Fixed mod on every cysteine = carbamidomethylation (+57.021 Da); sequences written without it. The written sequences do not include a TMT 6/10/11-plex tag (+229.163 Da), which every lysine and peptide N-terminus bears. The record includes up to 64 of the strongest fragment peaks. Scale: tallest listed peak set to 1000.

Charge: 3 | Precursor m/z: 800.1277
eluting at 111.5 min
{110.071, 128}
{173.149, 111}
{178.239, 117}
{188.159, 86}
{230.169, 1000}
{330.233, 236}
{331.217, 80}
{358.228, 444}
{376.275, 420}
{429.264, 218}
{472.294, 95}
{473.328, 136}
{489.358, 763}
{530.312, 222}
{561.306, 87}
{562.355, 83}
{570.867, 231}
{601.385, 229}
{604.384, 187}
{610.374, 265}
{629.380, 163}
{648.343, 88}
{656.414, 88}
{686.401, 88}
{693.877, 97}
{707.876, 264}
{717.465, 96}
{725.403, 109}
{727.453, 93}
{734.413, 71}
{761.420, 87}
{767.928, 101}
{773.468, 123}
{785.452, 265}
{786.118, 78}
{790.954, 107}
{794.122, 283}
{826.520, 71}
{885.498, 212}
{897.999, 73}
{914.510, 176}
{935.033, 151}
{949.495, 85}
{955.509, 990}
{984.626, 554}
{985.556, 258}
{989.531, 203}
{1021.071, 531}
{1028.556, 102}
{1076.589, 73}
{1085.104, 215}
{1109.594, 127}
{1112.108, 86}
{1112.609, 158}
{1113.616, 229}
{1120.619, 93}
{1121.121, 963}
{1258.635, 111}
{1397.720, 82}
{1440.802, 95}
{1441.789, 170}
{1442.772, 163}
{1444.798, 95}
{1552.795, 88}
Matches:
1. QATVGDINTERPGLLDLK, probability 0.99
Modified residues: only the fixed ones | Formula: C99[13C]8H182N26[15N]2O33 | Calculated mass: 2397.3633 Da | Error: -0.9 ppm | Explained intensity: 62% | From protein: Acyl-CoA-binding protein (REEP5, A0ABI7WN12) | Position in protein: 124-141 | Species: Felis catus | Order not fixed by the main ion series: D6-I7, T9-E10, P12-L14
Annotated peaks: 230.169 -> intact tag, 330.233 -> a1+, 358.228 -> b1+, 376.275 -> y1+, 429.264 -> b2+, 489.358 -> y2+, 530.312 -> b3+, 562.355 -> y8-NH3++, 570.867 -> y8++, 601.385 -> a4+, 604.384 -> y3+, 629.380 -> b4+, 686.401 -> b5+, 707.876 -> b11++, 717.465 -> y4+, 734.413 -> y11-NH3++, 790.954 -> y12-NH3++, 794.122 -> p-H2O+++, 885.498 -> y14++, 897.999 -> b15++, 914.510 -> b7+, 935.033 -> y15++, 955.509 -> b16++, 984.626 -> y7+, 985.556 -> y16++, 1021.071 -> y17++, 1028.556 -> b8+, 1258.635 -> b10+, 1397.720 -> b11-NH3+

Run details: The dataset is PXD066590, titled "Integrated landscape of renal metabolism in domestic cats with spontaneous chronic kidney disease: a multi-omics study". Organism of origin: Felis catus. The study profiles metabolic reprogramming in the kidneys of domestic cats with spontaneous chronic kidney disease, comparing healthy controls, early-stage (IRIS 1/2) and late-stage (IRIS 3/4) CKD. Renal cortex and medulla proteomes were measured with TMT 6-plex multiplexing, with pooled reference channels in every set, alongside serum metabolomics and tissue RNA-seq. Experimental condition: material: kidney cortex. Digestion enzyme: trypsin. Which instrument? Orbitrap Fusion Lumos.